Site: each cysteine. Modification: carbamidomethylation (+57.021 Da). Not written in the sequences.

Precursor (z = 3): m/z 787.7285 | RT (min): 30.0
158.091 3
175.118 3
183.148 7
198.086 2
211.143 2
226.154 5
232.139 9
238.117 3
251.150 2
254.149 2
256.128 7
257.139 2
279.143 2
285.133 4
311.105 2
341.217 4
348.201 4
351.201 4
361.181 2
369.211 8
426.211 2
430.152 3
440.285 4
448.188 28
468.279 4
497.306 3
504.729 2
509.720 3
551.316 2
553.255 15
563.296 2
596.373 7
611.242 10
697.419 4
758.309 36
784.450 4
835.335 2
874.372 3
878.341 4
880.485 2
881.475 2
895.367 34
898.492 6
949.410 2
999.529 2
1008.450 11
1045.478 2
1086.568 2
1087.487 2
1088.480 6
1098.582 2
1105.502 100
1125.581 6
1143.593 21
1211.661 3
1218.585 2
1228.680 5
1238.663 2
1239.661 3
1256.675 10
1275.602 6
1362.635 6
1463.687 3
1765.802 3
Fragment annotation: 1105.502 -> y9, 758.309 -> y6, 895.367 -> y7, 448.188 -> y7^2, 1143.593 -> b12, 553.255 -> y9^2, 1008.450 -> y8, 1256.675 -> b13, 611.242 -> y5, 232.139 -> y2, 369.211 -> PGTL internal, 183.148 -> IP-CO internal, 256.128 -> PGT internal, 596.373 -> b6, 1125.581 -> b12-H2O, 1362.635 -> y12, 898.492 -> b9, 1275.602 -> y11, 1088.480 -> y9-NH3, 226.154 -> b2, 1228.680 -> a13, 468.279 -> PGTLV internal, 285.133 -> HF internal, 784.450 -> b8, 697.419 -> b7, 348.201 -> PIH internal, 878.341 -> y7-NH3, 238.117 -> PGT-H2O internal, 175.118 -> y1, 497.306 -> b5, 1463.687 -> y13, 1239.661 -> b13-H2O 13C, 158.091 -> y1-NH3, 1765.802 -> y16, 504.729 -> y8^2, 361.181 -> y3, 1218.585 -> y10, 881.475 -> b9-NH3, 880.485 -> b9-H2O, 311.105 -> FM(+31.99) internal, 211.143 -> IP internal, 1238.663 -> b13-H2O, 251.150 -> IH internal, 1087.487 -> y9-H2O, 257.139 -> HF-CO internal, 1086.568 -> b11, 563.296 -> b12-H2O^2
Putative IDs:
1. KPGTLVTSNTSGIPIHFM(+31.99)SEGR - 0.85
Calculated mass: 2360.1794 Da
Bonds covered: 17 of 21
Taxon: Flavobacterium johnsoniae
Stretches of unproven order: K1-P2, G3-L5, M18-S19

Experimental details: The sample was sourced from Flavobacterium johnsoniae UW101. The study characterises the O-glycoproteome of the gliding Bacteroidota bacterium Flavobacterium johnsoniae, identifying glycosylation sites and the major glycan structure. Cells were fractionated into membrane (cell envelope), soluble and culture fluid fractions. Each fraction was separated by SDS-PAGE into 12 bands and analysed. Experimental condition: strain: UW101; material: soluble fraction; extract: SDS-PAGE gel bands, trypsin digest. Digest: trypsin. Instrument = Orbitrap Fusion Lumos.